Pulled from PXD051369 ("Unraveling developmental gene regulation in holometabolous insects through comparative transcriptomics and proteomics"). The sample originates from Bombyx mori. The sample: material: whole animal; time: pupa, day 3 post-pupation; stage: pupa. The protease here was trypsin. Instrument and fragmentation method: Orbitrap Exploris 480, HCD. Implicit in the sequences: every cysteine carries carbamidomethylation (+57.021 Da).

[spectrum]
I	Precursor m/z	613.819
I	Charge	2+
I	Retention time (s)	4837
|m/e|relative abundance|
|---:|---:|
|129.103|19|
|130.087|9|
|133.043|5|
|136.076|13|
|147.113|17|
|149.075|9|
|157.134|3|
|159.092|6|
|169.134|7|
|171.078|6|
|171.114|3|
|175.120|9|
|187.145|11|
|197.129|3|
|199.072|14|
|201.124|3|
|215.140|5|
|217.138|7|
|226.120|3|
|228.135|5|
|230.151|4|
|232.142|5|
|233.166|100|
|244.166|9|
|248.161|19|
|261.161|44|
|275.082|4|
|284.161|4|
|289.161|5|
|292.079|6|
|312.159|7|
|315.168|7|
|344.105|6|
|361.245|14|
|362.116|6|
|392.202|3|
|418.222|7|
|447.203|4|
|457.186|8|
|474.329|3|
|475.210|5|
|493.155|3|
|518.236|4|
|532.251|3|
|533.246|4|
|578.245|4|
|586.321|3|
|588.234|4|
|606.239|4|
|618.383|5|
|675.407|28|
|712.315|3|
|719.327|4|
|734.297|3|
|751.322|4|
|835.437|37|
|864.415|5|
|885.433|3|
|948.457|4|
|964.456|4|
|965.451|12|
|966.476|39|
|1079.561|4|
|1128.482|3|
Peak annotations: 233.166 [a2+]; 261.161 [b2+]; 966.476 [y9+]; 835.437 [y8+]; 675.407 [y7+]; 248.161 [y2+]; 129.103 [y1-H2O+]; 147.113 [y1+]; 361.245 [y3+]; 187.145 [int(IT-CO)]; 130.087 [y1-NH3+]; 418.222 [y8++]; 315.168 [int(GGSI)]; 292.079 [int(MC)]; 362.116 [int(CGGS)]; 618.383 [y6+]; 133.043 [Imm-C(cam)]; 215.140 [int(IT)]; 275.082 [int(CGG)]; 230.151 [y2-H2O+]; 1079.561 [y10+]; 392.202 [b3+]; 201.124 [int(SI)]; 197.129 [int(IT-H2O)]; 474.329 [y4+]
First choice: FLMCGGSIITK
Match confidence: very strong, 99%
PTMs: only the fixed ones | Molecular formula: C54H91N13O15S2 | Explained intensity: 66% | Bond coverage: 9 of 10 | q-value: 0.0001 | Organism: Bombyx mori